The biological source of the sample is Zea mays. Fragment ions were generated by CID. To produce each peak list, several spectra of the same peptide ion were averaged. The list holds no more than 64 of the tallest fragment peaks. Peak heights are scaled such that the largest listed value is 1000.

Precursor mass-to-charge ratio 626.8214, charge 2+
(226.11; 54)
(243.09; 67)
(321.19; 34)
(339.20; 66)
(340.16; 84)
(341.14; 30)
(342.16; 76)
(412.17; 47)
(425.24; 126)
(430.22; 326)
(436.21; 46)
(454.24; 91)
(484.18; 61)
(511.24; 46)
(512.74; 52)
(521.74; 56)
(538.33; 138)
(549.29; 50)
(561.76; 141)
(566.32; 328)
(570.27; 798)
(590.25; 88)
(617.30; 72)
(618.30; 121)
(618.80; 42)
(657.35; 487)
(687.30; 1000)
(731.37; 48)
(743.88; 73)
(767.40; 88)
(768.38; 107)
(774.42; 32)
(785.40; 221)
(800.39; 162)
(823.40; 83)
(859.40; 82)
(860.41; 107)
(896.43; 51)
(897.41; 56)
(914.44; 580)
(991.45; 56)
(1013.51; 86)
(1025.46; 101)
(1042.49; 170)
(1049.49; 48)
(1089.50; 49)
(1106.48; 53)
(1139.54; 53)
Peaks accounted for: 687.30 (y6) | 570.27 (y10^2) | 914.44 (y8) | 566.32 (b5) | 430.22 (y4) | 1042.49 (y9) | 800.39 (y7) | 561.76 (y10-NH3^2) | 538.33 (a5) | 618.30 (precursor-NH3^2) | 1025.46 (y9-NH3) | 590.25 (y5) | 340.16 (int PQN) | 823.40 (b7) | 339.20 (b3) | 484.18 (int PC[Carbamidomethyl]PE) | 521.74 (y9^2) | 897.41 (y8-NH3) | 226.11 (int PQ) | 1139.54 (y10) | 512.74 (y9-H2O^2) | 896.43 (y8-H2O) | 549.29 (b5-NH3) | 1089.50 (b10-NH3) | 1049.49 (b9) | 436.21 (b4-NH3) | 618.80 (precursor-NH3^2 13C) | 321.19 (b3-H2O)
Interpretation: LPQNIPC[Carbamidomethyl]PEGK
Estimated confidence: confident
Molecular formula: C54H89N15O17S; Intensity explained: 71%; Bonds covered: 8 of 10; Residues whose order the peaks leave open: P8-E9, G10-K11